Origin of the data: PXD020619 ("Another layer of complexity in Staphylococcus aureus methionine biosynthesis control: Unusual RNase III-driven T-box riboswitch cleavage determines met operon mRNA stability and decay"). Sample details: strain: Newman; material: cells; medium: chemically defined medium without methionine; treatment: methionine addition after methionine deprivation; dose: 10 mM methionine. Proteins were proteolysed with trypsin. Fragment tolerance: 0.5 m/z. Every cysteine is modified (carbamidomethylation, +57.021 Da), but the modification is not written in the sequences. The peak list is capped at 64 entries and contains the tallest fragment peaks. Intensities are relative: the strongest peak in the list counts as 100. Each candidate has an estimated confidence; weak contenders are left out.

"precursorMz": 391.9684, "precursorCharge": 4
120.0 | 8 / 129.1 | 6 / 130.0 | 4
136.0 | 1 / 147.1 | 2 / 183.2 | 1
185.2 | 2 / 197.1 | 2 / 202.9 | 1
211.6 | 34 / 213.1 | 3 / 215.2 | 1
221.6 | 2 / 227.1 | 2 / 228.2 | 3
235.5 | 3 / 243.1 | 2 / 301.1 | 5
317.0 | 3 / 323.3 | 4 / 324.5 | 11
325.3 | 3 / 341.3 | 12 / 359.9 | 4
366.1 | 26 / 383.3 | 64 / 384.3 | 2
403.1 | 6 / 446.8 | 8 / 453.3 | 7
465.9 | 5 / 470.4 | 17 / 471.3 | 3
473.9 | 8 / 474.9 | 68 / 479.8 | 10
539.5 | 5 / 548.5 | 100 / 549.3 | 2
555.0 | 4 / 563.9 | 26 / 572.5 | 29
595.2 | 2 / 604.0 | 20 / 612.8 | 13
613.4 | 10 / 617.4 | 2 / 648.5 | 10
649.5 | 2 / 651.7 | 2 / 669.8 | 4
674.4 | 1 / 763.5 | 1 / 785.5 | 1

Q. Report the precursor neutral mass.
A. In daltons, 1563.844, from (m/z − 1.00728) × 4.

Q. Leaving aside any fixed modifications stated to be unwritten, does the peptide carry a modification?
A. No modification to report.

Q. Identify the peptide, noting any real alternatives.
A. KVLEFYHPEFKK
Reliability: firm

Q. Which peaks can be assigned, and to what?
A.
120.0: immonium F
129.1: y_1-H2O+
211.6: y_3++
228.2: b_2+
323.3: b_3-H2O+
341.3: b_3+
366.1: y_8+++
446.8: y_10+++
453.3: b_4-NH3+
465.9: y_7-H2O++
470.4: b_4+
471.3: b_4+ isotope
473.9: b_11+++ or y_11-H2O+++
474.9: y_7++
479.8: y_11+++
539.5: y_8-H2O++
548.5: y_8++
572.5: b_9++
604.0: y_9-H2O++
612.8: y_9++
648.5: y_5+
649.5: y_5+ isotope

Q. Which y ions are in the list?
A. y3, y5, y7, y8, y9, y10 and y11.

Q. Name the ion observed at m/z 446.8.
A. m/z 446.8 is due to y_10+++, that is, the last 10 residues (LEFYHPEFKK), charge 3+.

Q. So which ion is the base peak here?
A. The signal at m/z 548.5 corresponds to y_8++, namely the last 8 residues (FYHPEFKK), charge 2+.

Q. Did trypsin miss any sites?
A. Yes: after K1 and K11 (2 in all).